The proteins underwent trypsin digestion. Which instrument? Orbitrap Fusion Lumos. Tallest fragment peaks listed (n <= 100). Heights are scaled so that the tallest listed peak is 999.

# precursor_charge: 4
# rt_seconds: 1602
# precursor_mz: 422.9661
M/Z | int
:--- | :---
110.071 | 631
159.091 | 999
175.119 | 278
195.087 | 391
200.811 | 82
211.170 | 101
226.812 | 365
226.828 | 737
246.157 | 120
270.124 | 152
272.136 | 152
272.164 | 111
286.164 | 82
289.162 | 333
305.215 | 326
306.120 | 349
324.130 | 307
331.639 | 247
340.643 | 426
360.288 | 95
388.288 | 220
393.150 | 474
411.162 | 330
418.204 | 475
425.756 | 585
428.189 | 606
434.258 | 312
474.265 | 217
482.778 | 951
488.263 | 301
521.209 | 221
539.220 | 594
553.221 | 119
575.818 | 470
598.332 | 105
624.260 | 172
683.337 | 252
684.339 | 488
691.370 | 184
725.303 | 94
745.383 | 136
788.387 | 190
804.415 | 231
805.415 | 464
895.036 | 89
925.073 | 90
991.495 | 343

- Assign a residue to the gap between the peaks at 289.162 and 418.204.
  Measured gap 129.042 versus residue mass 129.043: a match to glutamate (E).

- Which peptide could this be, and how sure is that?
  HGESQWNK(+304.21)ENR
Probability: 99%
Lower-ranked matches: nothing close

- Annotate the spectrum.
  175.119  y1
289.162  y2
418.204  y3
425.756  y4^2
482.778  y5^2
575.818  y6^2
195.087  b2
324.130  b3
411.162  b4
539.220  b5
725.303  b6
272.136  y2-17
474.265  y5-17^2
306.120  b3-18
393.150  b4-18
521.209  b5-18
110.071  imm. H
159.091  imm. W
305.215  tag ion

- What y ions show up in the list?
  y1, y2, y3, y4, y5 and y6.

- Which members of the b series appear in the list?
  b2, b3, b4, b5 and b6.